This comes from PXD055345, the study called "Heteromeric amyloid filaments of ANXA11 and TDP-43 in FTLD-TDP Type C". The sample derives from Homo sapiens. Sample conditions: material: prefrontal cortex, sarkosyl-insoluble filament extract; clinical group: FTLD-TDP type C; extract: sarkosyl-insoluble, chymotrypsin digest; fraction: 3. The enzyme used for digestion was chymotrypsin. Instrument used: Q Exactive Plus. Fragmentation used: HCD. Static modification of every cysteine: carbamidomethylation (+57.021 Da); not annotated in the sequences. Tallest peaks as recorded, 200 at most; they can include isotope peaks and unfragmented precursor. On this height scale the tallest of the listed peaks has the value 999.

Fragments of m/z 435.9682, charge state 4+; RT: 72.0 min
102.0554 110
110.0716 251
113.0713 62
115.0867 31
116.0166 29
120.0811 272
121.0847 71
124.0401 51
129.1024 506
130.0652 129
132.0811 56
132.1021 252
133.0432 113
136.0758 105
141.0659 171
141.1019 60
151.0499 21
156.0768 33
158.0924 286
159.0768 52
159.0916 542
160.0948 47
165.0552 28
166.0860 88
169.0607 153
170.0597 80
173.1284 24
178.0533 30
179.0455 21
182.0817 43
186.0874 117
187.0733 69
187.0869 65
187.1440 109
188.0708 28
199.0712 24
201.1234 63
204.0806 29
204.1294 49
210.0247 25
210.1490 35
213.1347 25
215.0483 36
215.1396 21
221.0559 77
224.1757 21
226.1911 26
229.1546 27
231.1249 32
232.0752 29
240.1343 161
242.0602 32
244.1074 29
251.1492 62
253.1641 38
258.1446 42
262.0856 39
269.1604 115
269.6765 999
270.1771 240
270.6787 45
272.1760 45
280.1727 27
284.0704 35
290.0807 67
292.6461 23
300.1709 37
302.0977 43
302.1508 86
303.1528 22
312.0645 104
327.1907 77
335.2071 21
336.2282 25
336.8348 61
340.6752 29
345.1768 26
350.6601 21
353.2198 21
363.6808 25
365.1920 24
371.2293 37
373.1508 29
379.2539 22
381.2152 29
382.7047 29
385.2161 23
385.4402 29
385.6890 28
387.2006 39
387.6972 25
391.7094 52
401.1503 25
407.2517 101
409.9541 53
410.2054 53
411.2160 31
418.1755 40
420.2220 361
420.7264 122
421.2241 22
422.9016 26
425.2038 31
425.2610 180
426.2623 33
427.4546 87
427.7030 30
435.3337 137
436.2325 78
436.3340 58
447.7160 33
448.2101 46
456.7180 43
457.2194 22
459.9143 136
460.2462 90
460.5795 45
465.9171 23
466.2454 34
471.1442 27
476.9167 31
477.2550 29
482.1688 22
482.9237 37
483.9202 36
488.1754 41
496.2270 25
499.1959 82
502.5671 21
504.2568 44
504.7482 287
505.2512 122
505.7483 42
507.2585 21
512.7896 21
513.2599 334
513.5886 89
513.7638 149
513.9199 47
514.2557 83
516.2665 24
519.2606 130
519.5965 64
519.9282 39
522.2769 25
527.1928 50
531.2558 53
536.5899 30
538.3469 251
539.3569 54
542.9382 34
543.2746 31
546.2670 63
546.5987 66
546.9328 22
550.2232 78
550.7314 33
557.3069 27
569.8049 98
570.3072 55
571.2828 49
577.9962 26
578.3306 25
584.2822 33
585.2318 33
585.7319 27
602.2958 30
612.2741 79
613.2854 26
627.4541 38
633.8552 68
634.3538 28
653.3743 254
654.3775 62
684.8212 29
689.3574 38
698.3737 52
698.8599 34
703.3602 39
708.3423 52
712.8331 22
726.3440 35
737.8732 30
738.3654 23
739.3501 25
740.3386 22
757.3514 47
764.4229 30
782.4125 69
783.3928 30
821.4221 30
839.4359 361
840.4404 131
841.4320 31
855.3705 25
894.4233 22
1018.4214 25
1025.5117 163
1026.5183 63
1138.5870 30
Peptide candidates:
1. NACEKIWGEDLRHL: 99%
Formula: C75H117N23O23S; Calculated monoisotopic mass: 1739.8413 Da; Error: +1.4 ppm; Bonds covered: 13 of 13; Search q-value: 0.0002; Measured neutral mass: 1739.844 Da
Peaks accounted for: E immonium (102.0554); H immonium (110.0716); y1 (132.1021); C(cam) immonium (133.0432); a2 (158.0924); internal GE-CO (159.0768); W immonium (159.0916); W immonium+i (160.0948); b2-NH3 (169.0607); b2 (186.0874); internal GE (187.0733); internal AC-CO (204.0806); y3(2+) (213.1347); internal AC (232.0752); internal EK-H2O (240.1343); internal WG (244.1074); y2-H2O (251.1492); internal EK (258.1446); internal CE-CO (262.0856); y2 (269.1604); y4(2+) (269.6765); y4(2+)+i (270.1771); y4(2+)+2i (270.6787); internal IW-CO (272.1760); internal CE (290.0807); internal IW (300.1709); internal GED (302.0977); y5(2+) (327.1907); internal EKI-H2O (353.2198); internal EKI (371.2293); internal WGE (373.1508); y6-H2O(2+) (382.7047); internal DLR (385.2161); y6(2+) (391.7094); y3-H2O (407.2517); y7-H2O(2+) (411.2160); internal CEK (418.1755); y7(2+) (420.2220); y7(2+)+i (420.7264); y7(2+)+2i (421.2241); y10(3+) (422.9016); y3 (425.2610); y3+i (426.2623); y11(3+) (465.9171); internal WGED (488.1754); y8-H2O(2+) (504.2568); y8-NH3(2+) (504.7482); y8-NH3(2+)+i (505.2512); y8-NH3(2+)+2i (505.7483); y8(2+) (513.2599); y8(2+)+i (513.7638); y12(3+) (519.2606); y12(3+)+i (519.5965); y12(3+)+2i (519.9282); internal DLRH (522.2769); internal CEKI (531.2558); y4 (538.3469); y13(3+) (542.9382); y13(3+)+i (543.2746); internal EKIW (557.3069); y9(2+) (569.8049); y9(2+)+i (570.3072); y10(2+) (633.8552); y10(2+)+i (634.3538); y5 (653.3743); y5+i (654.3775); y11(2+) (698.3737); y6 (782.4125); y7-H2O (821.4221); y7 (839.4359); y7+i (840.4404); y8 (1025.5117); y8+i (1026.5183); y9 (1138.5870)